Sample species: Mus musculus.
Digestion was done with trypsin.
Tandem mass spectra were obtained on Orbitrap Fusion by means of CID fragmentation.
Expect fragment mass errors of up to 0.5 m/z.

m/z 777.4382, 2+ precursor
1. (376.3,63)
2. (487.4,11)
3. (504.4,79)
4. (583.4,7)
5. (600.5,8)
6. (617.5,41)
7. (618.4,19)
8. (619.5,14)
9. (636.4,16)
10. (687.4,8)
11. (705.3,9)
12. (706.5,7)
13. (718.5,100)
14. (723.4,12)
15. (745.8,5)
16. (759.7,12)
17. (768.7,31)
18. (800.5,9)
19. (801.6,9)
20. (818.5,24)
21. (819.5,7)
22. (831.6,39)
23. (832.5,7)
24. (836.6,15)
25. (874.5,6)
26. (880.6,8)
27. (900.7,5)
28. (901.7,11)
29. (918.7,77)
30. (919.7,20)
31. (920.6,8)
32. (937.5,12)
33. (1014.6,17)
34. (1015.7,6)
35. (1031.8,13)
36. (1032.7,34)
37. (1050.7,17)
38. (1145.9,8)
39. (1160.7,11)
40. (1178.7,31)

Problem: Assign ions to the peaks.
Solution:
376.3 → y1+
487.4 → y2-NH3+
504.4 → y2+
600.5 → y3-NH3+
617.5 → y3+
636.4 → b6+
718.5 → y4+
723.4 → b7+
768.7 → parent-H2O++
818.5 → b8-H2O+
831.6 → y5+
832.5 → y5+ 13C
836.6 → b8+
900.7 → y6-H2O+
901.7 → y6-NH3+
918.7 → y6+
919.7 → y6+ 13C
937.5 → b9+
1031.8 → y7+
1032.7 → b10-H2O+
1050.7 → b10+
1145.9 → y8+
1160.7 → b11-H2O+
1178.7 → b11+

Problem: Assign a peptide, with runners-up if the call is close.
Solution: SASYNLSLTLQK(+229.16)
Probability correct: 0.99
Other contenders: none in contention

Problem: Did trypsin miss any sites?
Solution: No missed cleavages.